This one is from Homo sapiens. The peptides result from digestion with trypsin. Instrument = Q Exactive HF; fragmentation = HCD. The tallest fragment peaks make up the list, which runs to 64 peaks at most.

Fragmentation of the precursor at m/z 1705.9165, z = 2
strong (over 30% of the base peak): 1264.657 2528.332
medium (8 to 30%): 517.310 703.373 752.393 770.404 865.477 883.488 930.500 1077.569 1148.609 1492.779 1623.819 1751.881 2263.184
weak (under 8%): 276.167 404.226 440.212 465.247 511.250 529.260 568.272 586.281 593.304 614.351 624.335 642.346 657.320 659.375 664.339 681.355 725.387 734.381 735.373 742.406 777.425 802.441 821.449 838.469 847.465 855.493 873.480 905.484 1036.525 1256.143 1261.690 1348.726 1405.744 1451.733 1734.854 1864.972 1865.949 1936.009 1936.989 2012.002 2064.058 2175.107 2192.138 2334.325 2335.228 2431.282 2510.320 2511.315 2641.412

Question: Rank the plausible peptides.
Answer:
* LAEGTGLQIPPAAQQALQMSGSLAFGAVADLQTR: 0.90

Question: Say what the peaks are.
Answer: y2+ at 276.167, y3+ at 404.226, internal PPAAQ at 465.247, b6-H2O+ at 511.250, y4+ at 517.310, b6+ at 529.260, internal PPAAQQ at 593.304, a7+ at 614.351, b7-H2O+ at 624.335, b7+ at 642.346, y6+ at 703.373, a8+ at 742.406, b8-H2O+ at 752.393, b8+ at 770.404, y7+ at 802.441, a9+ at 855.493, b9-H2O+ at 865.477, y8+ at 873.480, b9+ at 883.488, y9+ at 930.500, y10+ at 1077.569, y25-NH3++ at 1256.143, y12+ at 1261.690, y25++ at 1264.657, y13+ at 1348.726, y14+ at 1405.744, y15+ at 1492.779, y16+ at 1623.819, y17-NH3+ at 1734.854, y17+ at 1751.881, y18+ at 1864.972, y19+ at 1936.009, y20+ at 2064.058, y21-NH3+ at 2175.107, y21+ at 2192.138, b23+ at 2263.184, y26+ at 2641.412